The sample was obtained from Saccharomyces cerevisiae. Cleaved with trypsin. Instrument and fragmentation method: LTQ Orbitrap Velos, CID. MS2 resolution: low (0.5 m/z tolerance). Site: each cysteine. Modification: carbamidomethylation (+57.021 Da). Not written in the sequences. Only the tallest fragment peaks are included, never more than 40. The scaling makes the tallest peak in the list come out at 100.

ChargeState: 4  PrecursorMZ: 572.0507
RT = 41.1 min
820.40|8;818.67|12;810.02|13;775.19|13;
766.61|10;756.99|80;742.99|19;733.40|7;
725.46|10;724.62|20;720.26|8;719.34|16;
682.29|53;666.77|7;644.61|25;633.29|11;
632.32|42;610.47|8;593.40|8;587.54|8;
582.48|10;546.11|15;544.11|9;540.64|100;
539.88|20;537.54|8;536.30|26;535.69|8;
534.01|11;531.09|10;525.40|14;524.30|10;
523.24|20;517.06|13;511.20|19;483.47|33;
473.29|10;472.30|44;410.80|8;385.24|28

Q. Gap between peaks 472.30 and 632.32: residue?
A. The two peaks differ by 160.02; this matches cysteine (C) with carbamidomethylation, residue mass 160.03.

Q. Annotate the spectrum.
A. y3 +PIR (385.24); y4 +S (472.30); y5 +C (632.32); y6 +S (719.34); y7 +T (820.40); y7 2+ (410.80); y17 3+ (644.61); y18 3+ +L (682.29); b5-H2O or b14 3+ (523.24); y10 2+ or y15 3+ (582.48); y4 13C (473.29); y5 13C (633.29); y6 13C (720.26)

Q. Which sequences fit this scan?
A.
  QILGEPIKKDDLDTSCSPIR (firm)

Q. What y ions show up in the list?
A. y3, y4, y5, y6, y7, y17 and y18.

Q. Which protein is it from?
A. Phospholipid-transporting ATPase accessory subunit CDC50 (CDC50, P25656), residues 161 to 180.